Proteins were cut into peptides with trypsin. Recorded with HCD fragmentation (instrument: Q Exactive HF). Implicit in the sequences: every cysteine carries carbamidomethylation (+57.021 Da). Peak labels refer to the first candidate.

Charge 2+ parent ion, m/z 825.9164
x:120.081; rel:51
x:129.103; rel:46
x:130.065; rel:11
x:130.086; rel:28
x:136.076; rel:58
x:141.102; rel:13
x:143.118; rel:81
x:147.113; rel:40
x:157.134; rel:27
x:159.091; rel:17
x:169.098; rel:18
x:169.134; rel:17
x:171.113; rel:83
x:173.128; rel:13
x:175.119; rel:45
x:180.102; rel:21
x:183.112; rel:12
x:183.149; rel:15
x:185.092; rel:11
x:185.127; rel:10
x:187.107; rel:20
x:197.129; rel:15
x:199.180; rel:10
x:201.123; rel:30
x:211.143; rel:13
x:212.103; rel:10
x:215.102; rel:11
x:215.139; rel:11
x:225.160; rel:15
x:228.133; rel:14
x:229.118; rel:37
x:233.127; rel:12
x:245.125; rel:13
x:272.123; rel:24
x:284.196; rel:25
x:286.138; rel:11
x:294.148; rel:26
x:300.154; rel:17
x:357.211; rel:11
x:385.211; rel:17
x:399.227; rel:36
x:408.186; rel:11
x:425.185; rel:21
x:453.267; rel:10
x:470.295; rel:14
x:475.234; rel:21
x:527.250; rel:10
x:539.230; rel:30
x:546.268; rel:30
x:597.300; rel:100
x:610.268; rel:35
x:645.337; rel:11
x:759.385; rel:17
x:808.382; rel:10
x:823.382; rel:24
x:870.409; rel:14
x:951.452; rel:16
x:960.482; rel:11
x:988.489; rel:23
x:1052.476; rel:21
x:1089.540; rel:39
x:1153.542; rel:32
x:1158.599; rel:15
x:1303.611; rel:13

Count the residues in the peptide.
15 residues.

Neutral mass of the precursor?
The calculation (m/z − 1.00728) × 2 returns 1649.818 Da.

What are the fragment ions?
147.113 → y1+ +K
294.148 → y2+ +M(+15.99)
425.185 → y3+ +M
539.230 → y4+ +N
610.268 → y5+ +A
823.382 → y7+ +NV
951.452 → y8+ +Q
1052.476 → y9+ +T
1153.542 → y10+ +T
171.113 → b2+ +GL
284.196 → b3+ +L
399.227 → b4+ +D
129.103 → y1-H2O+
130.086 → y1-NH3+
475.234 → y4-CH4SO+
546.268 → y5-CH4SO+
645.337 → y6-CH4SO+
759.385 → y7-CH4SO+
988.489 → y9-CH4SO+
1089.540 → y10-CH4SO+
143.118 → a2+

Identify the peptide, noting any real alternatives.
GLLDVTTQNVANMM(+15.99)K
Confidence in the match: 95%

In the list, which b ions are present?
b2, b3 and b4.

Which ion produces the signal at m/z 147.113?
The ion at m/z 147.113 is y1+, corresponding to the last residue (K), charge 1+.

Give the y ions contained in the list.
y1, y2, y3, y4, y5, y7, y8, y9 and y10.

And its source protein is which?
Skp1-related protein (skr-3, G5EE67, Caenorhabditis elegans), residues 119 to 133.